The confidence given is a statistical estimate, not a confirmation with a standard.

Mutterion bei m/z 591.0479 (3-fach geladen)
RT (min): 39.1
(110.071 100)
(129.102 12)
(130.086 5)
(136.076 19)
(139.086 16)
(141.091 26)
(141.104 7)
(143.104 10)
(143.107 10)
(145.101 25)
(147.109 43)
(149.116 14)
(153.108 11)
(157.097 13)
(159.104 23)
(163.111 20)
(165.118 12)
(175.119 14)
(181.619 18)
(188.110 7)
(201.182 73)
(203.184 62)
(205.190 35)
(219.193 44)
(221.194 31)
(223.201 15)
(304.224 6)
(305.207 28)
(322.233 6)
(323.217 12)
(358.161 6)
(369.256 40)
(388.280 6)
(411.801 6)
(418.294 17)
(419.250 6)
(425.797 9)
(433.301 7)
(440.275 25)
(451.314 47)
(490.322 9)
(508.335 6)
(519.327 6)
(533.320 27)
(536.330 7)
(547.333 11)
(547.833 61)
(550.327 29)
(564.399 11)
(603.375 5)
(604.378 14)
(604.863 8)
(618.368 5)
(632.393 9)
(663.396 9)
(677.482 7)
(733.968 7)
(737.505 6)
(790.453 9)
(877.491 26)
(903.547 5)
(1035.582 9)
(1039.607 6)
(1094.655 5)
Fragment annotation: 369.256 is b1^2; 425.797 is b2^2; 433.301 is y1-H2O; 451.314 is y1; 490.322 is b3^2; 547.833 is b4^2; 564.399 is y2; 604.378 is b5^2; 677.482 is y3; 737.505 is b1; 903.547 is y5-H2O; 1094.655 is b4
Interpretation: (itraq8)-K(itraq8)IEDLIK(itraq8) (secure, 98%)
Molecular formula: C60[13C]21H143N18[15N]3O21
Theoretical neutral mass: 1770.1383 Da
Precursor mass error: -9.3 ppm
Bonds covered: 6 of 6
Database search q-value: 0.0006
Source protein: Dynactin subunit 3 (DCTN3, A0A452ENA9)
Observed mass: 1770.122 Da

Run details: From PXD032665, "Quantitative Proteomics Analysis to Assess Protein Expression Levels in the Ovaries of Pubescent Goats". The material is from Capra hircus. Conditions of this sample: strain: Anhui white goat; material: ovary; itraq mix: prepubertal and pubertal ovaries. The proteins were cleaved with trypsin. The instrument in this experiment was Q Exactive HF.